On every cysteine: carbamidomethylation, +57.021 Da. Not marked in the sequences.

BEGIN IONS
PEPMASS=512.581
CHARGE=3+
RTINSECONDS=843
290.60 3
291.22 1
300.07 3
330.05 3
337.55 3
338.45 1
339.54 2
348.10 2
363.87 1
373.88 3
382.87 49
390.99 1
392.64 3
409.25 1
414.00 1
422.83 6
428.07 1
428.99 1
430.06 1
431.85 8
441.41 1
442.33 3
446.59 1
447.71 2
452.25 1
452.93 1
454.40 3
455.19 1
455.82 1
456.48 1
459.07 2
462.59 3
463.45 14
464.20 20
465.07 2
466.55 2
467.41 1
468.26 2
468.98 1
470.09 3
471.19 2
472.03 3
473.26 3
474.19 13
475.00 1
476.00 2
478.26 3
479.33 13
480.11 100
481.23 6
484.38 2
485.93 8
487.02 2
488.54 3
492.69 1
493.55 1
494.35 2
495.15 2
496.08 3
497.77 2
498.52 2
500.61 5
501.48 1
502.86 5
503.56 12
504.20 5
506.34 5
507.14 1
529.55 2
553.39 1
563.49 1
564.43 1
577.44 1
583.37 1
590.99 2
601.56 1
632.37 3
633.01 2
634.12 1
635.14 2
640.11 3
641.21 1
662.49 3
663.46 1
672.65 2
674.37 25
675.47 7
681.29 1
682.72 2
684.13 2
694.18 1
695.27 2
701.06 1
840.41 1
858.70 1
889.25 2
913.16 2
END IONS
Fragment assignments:
480.11	precursor-H3PO4+++
382.87	b7-H3PO4++ or b10+++
674.37	y6
464.20	y9-H3PO4++
479.33	y12+++
431.85	b7++
675.47	y6 M+1
478.26	y4
632.37	b12-H3PO4++
Leading candidate: TRPRS[Phospho]PSPVSSER
Match probability: 0.55
Alternative assignments: TRPRSPS[Phospho]PVSSER (0.40)

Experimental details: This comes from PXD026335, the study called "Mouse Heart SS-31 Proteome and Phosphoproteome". The sample under study is from Mus musculus. The proteins underwent trypsin digestion. Dissociation method: CID. Fragments were measured at unit resolution, so match them within 0.5 m/z.